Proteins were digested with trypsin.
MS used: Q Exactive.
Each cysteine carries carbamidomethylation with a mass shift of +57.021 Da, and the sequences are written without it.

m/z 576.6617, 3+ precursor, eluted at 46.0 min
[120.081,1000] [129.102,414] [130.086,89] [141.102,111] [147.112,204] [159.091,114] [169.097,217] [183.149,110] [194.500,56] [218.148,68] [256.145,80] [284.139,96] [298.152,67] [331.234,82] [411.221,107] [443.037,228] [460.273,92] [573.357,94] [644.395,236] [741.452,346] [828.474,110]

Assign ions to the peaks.
| m/z | ion |
|---|---|
| 147.112 | y1 |
| 218.148 | y2 |
| 331.234 | y3 |
| 460.273 | y4 |
| 573.357 | y5 |
| 644.395 | y6 |
| 741.452 | y7 |
| 828.474 | y8 |
| 129.102 | y1-H2O |
| 130.086 | y1-NH3 |
| 183.149 | a2 |
| 141.102 | int. PA-CO |
| 169.097 | int. PA |
| 256.145 | int. PW-CO |
| 284.139 | int. PW |
| 411.221 | int. PAIE |
| 120.081 | imm(F) |
| 159.091 | imm(W) |

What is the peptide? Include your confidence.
{"LPWKDLFSPAIELAK": 0.99}